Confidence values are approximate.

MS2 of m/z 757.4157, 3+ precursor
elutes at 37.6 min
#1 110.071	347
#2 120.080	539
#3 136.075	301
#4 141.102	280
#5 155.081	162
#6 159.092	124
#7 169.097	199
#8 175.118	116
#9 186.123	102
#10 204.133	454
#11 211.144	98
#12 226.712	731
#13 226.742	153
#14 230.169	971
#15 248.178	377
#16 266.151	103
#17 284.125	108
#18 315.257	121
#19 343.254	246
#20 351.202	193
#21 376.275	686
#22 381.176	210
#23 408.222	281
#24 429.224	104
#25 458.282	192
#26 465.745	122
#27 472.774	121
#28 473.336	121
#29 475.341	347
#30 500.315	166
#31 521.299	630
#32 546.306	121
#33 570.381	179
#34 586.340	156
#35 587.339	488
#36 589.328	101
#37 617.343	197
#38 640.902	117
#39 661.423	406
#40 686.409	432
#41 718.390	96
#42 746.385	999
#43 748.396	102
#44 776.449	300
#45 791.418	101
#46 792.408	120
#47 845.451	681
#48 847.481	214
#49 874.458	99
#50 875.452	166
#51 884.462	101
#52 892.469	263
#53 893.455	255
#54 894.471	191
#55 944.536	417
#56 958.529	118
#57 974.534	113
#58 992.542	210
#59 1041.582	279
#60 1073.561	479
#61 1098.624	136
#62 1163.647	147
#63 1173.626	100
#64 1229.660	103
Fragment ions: 376.275 y1, 475.341 y2, 661.423 y3, 776.449 y4, 847.481 y5, 944.536 y6, 472.774 y6++, 1041.582 y7, 521.299 y7++, 1098.624 y8, 546.306 b3, 617.343 b4, 746.385 b5, 845.451 b6, 958.529 b7, 1073.561 b8, 1229.660 b10, 718.390 a5, 266.151 int PPA, 284.125 int PAD, 351.202 int VGPP, 381.176 int PPAD, 159.092 imm. W, 230.169 tag ion
Ranking:
1) (+229.16)-QSTAEVIDVGPPADWVK(+229.16) (confidence 99%)
Mods: a TMT 6/10/11-plex tag on the N-terminus and a TMT 6/10/11-plex tag on K17; Theoretical neutral mass: 2269.2360 Da; Residues whose order the peaks leave open: Q1-T3

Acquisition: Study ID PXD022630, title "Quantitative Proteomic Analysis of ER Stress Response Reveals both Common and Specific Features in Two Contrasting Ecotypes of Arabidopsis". The sample under study is from Arabidopsis thaliana. Experimental condition: material: whole seedlings. The protein sample was treated with trypsin for digestion. Acquisition: HCD on Q Exactive.